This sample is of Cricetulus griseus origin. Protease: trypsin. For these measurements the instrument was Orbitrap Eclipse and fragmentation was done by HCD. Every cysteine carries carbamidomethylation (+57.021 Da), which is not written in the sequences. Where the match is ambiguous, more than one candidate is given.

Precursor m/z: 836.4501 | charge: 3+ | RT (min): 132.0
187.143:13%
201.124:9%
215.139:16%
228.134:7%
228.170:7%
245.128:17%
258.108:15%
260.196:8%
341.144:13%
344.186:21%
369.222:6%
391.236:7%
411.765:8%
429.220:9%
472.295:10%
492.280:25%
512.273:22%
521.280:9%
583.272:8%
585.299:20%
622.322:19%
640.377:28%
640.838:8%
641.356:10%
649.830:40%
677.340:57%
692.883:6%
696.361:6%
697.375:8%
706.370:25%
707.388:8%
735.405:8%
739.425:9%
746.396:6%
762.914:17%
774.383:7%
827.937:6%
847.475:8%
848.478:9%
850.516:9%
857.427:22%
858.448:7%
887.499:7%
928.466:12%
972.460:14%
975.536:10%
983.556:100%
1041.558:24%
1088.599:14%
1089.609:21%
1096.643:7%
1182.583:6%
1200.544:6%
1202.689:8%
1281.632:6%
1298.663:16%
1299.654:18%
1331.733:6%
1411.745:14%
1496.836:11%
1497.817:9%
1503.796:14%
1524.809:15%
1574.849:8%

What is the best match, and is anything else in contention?
LREFMPPGLQELIPFVKPAPID
Probability: 90%

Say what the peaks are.
  344.186 y3
  512.273 y5
  640.377 y6
  739.425 y7
  983.556 y9
  492.280 y9²⁺
  1096.643 y10
  677.340 b5
  774.383 b6
  928.466 b8
  1041.558 b9
  521.280 b9²⁺
  1298.663 b11
  649.830 b11²⁺
  1411.745 b12
  706.370 b12²⁺
  1524.809 b13
  762.914 b13²⁺
  1281.632 b11-NH3
  640.838 b11-H2O²⁺
  697.375 b12-H2O²⁺
  746.396 a6
  1496.836 a13
  228.170 int VK
  245.128 int PF
  258.108 int QE
  622.322 int PPGLQE

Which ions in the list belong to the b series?
b5, b6, b8, b9, b11, b12 and b13.

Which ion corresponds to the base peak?
m/z 983.556, ion y9, the last 9 residues (PFVKPAPID), charge 1+.

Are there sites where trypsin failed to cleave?
1 in total, after R2.